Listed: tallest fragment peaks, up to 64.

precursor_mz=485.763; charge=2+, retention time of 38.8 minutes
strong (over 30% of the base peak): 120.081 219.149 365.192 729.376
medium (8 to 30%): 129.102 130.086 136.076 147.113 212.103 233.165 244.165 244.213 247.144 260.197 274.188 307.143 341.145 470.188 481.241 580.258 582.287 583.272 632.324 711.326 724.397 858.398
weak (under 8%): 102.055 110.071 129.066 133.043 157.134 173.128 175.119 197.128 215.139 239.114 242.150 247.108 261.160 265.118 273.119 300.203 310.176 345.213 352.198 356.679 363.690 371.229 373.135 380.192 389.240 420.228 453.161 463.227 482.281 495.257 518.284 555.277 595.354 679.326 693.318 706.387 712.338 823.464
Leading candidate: GAIPNEELK
Estimated confidence: 99%
PTMs: none; Formula: C42H71N11O15; Bond coverage: 7 of 8; From protein: 4Fe-4S ferredoxin-type domain-containing protein (EHI_154450, B1N5A6); Protein positions: 90-98
Identified fragments:
102.055: imm(E)
129.066: b2
129.102: y1-H2O
130.086: y1-NH3
147.113: y1
242.150: b3
260.197: y2
341.145: int(PNE)
356.679: y6-NH3 2+
365.192: y6 2+
371.229: y3-H2O
373.135: int(NEE)
389.240: y3
470.188: int(PNEE)
518.284: y4
582.287: b6
583.272: int(PNEEL)
632.324: y5
693.318: b7-H2O
711.326: b7
729.376: y6

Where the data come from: The sample was prepared from Entamoeba histolytica HM-1:IMSS. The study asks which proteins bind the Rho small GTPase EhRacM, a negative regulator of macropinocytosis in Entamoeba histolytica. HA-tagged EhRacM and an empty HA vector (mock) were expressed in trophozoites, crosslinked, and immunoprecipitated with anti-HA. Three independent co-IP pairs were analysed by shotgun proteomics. Sample details: strain: HM-1:IMSS; material: trophozoites; genotype: empty vector (pEhEx-HA mock); treatment: DSP crosslinking; medium: BIS medium; extract: anti-HA co-immunoprecipitation eluate. Proteins were subjected to digestion with trypsin. The measurements were made on Orbitrap Fusion Lumos.